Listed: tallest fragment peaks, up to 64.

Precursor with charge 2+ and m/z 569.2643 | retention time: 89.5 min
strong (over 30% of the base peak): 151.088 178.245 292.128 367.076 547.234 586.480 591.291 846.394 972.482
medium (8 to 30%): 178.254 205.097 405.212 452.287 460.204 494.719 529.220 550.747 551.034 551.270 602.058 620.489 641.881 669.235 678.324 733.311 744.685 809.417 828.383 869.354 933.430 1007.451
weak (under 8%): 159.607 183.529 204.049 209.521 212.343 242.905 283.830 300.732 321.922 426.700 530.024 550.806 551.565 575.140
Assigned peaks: 205.10: y1+ +W | 292.13: y2+ +S | 405.21: y3+ +I | 591.29: y4+ +W | 678.32: y5+ +S | 460.20: b5+ | 547.23: b6+ +S | 733.31: b7+ +W | 846.39: b8+ +I | 933.43: b9+ +S | 529.22: b6-H2O+ | 828.38: b8-H2O+
Interpretation: ASVDSSWISW, secure
Molecular formula: C52H72N12O17
Precursor error: +0.2 ppm
Intensity explained: 38%
Bonds covered: 5 of 9
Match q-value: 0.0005
Protein: Charged multivesicular body protein 7 (CHMP7, Q8WUX9)
Protein's organism: Homo sapiens
Measured neutral mass: 1136.514 Da

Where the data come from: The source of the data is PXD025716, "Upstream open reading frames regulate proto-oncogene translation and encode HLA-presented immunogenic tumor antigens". Origin (species): Homo sapiens. Sample conditions: material: CD34-enriched hematopoietic progenitor cells from mobilized blood; clinical group: benign (no hematological malignancy); extract: HLA class I peptides (W6/32 immunoaffinity); method: nano-LC-MS/MS, Orbitrap Fusion Lumos, CID, positive. There was no protease digestion in this experiment. The spectra were recorded with CID fragmentation.